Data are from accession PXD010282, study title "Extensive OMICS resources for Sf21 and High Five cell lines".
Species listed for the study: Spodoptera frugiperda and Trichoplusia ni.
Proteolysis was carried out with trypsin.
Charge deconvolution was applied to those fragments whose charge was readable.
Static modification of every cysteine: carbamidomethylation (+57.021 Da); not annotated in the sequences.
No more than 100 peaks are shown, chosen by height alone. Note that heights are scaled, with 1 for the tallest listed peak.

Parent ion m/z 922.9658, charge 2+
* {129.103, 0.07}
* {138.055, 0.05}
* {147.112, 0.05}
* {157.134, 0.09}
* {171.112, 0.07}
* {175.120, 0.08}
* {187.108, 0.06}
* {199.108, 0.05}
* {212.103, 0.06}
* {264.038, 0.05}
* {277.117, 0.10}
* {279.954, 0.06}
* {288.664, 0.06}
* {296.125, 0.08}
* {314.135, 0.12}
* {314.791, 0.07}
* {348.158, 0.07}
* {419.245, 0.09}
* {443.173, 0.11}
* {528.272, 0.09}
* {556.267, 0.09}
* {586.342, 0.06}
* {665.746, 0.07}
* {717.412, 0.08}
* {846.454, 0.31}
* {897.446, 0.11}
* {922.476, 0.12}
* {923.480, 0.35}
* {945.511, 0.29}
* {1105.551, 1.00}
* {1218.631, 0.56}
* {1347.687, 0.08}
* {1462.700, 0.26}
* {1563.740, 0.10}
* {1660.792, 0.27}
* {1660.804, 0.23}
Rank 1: ALPTDELCVENAIMLR
Assignment confidence: high, 99%
Alternative assignments: none close
Mods: only the fixed ones; Theoretical neutral mass: 1843.9172 Da; Precursor mass error: -0.1 ppm; Cleavages seen: 11 of 15; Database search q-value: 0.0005; Neutral mass: 1843.917 Da
Matched peaks: 157.134 [a2+], 171.112 [internal PT-CO], 175.120 [y1+], 199.108 [internal PT], 296.125 [internal PTD-H2O], 314.135 [internal PTD], 419.245 [y3+], 586.342 [y5-NH3+], 717.412 [y6+], 846.454 [y7+], 945.511 [y8+], 1105.551 [y9+], 1218.631 [y10+], 1347.687 [y11+], 1462.700 [y12+], 1563.740 [y13+], 1660.804 [y14+]